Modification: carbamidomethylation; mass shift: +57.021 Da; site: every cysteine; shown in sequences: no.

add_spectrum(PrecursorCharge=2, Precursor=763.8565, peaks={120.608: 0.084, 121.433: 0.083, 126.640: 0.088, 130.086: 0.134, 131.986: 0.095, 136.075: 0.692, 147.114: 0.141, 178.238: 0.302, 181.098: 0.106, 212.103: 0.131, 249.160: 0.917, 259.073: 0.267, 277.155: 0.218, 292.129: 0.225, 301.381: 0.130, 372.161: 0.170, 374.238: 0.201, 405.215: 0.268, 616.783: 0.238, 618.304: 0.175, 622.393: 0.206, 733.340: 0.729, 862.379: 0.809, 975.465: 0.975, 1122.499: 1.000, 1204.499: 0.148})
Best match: IYQM[+15.9949]LEDEDNIK (confidence 99%)
Modified residues: oxidation on M4
Formula: C65H103N15O25S
Monoisotopic mass: 1525.6970 Da
Error: +0.9 ppm
Backbone bonds with an ion: 8 of 11
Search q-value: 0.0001
Protein match: alpha-1,2-Mannosidase (LOC113508487, A0A7E5X3X8)
Taxon: Trichoplusia ni
Residues whose order the peaks leave open: I1-Y2, E8-D9, N10-I11
Peak labels:
* 147.114 = y1+
* 374.238 = y3+
* 618.304 = y5+
* 733.340 = y6+
* 862.379 = y7+
* 975.465 = y8+
* 1122.499 = y9+
* 277.155 = b2+
* 405.215 = b3+
* 130.086 = y1-NH3+
* 616.783 = y10-H2O++
* 249.160 = a2+
* 292.129 = YQ internal
* 136.075 = imm(Y)

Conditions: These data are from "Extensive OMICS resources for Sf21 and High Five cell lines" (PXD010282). The study's record names Spodoptera frugiperda and Trichoplusia ni. Conditions of this sample: strain: High Five; material: cells; extract: tryptic peptides, high pH reversed-phase prefractionated; method: MaxQuant Andromeda peak list, HCD FTMS. Digested with trypsin. Processing: isotope clusters collapsed and converted to charge 1; other peaks left as measured.